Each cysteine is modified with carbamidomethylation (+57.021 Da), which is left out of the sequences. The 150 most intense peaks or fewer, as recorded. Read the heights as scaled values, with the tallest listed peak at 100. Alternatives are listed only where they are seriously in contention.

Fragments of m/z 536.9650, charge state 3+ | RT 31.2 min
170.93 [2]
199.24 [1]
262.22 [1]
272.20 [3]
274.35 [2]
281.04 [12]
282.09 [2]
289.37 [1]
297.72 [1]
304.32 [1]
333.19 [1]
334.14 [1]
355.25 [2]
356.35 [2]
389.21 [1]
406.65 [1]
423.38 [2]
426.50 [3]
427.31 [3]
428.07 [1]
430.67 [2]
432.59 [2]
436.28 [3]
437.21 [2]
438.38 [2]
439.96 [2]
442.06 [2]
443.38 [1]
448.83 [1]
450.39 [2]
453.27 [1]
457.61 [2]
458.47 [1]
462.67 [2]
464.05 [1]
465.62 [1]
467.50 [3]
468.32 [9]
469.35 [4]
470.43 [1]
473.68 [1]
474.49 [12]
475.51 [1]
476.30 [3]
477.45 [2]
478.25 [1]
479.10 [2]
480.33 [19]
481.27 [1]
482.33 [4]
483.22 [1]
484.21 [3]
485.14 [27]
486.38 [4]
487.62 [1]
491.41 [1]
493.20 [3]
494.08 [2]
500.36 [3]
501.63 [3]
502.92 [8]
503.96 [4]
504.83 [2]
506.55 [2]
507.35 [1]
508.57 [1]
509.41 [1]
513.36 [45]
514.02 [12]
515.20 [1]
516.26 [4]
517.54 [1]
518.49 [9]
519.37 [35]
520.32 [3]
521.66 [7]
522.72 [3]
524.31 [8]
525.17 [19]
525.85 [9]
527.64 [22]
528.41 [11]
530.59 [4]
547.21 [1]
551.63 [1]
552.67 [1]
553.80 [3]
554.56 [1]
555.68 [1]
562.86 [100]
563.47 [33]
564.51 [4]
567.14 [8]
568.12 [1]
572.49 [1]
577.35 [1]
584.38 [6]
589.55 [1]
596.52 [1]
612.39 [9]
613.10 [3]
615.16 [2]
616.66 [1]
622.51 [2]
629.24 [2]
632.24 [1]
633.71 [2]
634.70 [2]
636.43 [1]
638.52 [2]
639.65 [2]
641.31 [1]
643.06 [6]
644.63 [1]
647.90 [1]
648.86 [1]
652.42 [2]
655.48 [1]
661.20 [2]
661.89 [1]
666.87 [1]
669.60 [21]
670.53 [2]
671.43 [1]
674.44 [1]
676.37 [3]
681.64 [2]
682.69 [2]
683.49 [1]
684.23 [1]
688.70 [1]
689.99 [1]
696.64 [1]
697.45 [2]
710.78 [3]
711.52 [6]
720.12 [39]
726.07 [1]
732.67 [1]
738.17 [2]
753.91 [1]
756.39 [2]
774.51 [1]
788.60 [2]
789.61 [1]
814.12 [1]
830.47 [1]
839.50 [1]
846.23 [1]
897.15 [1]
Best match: GITNVVGDNTRPPLR (confident, 99%)
Elemental formula: C68H117N23O22
Calculated monoisotopic mass: 1607.8744 Da
Precursor error: -0.7 ppm
Matched intensity: 40%
Bond coverage: 6 of 14
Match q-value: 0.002
Specificity: one end was not made by the enzyme
Order taken from the database: G1-I2, G7-R11, P12-R15
Annotated peaks: 482.33 y4, 513.36 y9++, 562.86 y10++, 612.39 y11++, 669.60 y12++, 720.12 y13++, 480.33 y13+++, 272.20 b3, 584.38 b6, 468.32 b5-NH3, 485.14 b5 or y8++, 483.22 y4 M+1

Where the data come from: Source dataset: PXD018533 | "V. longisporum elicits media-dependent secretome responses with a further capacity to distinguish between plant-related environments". The sample was taken from Verticillium longisporum. Supernatant proteins precipitated with TCA/acetone, separated by 12% SDS-PAGE, lanes cut into ten slices, in-gel trypsin digestion; C18 PepMap nano-LC with LTQ Velos Pro MS/MS; Proteome Discoverer Sequest/Mascot search, spectral counting. Peptides were produced with trypsin as the protease. Fragmentation by CID; spectra measured on LTQ Orbitrap Velos. Expect fragment mass errors of up to 0.5 m/z.